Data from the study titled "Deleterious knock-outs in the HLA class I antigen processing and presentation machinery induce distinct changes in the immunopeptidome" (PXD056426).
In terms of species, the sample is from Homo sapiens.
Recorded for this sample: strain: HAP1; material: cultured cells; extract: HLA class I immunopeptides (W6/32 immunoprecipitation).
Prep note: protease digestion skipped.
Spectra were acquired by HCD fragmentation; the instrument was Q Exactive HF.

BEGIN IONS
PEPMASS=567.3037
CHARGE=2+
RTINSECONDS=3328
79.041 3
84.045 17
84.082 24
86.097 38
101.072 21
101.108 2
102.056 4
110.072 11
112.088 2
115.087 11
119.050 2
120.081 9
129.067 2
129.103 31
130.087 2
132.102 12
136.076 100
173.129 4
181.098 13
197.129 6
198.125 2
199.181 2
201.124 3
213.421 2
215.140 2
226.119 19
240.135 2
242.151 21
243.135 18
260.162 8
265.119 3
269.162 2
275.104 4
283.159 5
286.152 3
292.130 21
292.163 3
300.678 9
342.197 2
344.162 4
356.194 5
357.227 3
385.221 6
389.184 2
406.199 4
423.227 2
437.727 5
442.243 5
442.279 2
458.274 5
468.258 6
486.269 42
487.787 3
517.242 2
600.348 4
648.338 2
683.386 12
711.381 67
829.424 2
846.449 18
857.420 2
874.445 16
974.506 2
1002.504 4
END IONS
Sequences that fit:
#1 REVTPQYQL: 99%
PTMs: none
Monoisotopic mass: 1132.5877 Da
Precursor mass error: +4.6 ppm
Backbone bonds with an ion: 7 of 8
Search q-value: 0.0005
Protein's organism: Homo sapiens
Order not fixed by the main ion series: R1-E2
What each peak is: 84.045 imm(E-H2O); 86.097 imm(L/I); 101.072 imm(Q); 102.056 imm(E); 112.088 imm(R-NH3); 132.102 y1; 136.076 imm(Y); 173.129 VT-CO internal; 198.125 PQ-CO internal; 201.124 VT internal; 226.119 PQ internal; 242.151 y2-H2O; 243.135 y2-NH3; 260.162 y2; 283.159 b5-H2O^2; 286.152 b2; 292.130 QY internal; 292.163 b5^2; 356.194 b6^2; 357.227 a3; 385.221 b3; 389.184 PQY internal; 406.199 y3-NH3; 423.227 y3; 437.727 b7^2; 458.274 a4; 468.258 b4-H2O; 486.269 b4; 517.242 PQYQ internal; 648.338 y5; 683.386 a6; 711.381 b6; 846.449 a7; 857.420 b7-NH3; 874.445 b7; 974.506 a8; 1002.504 b8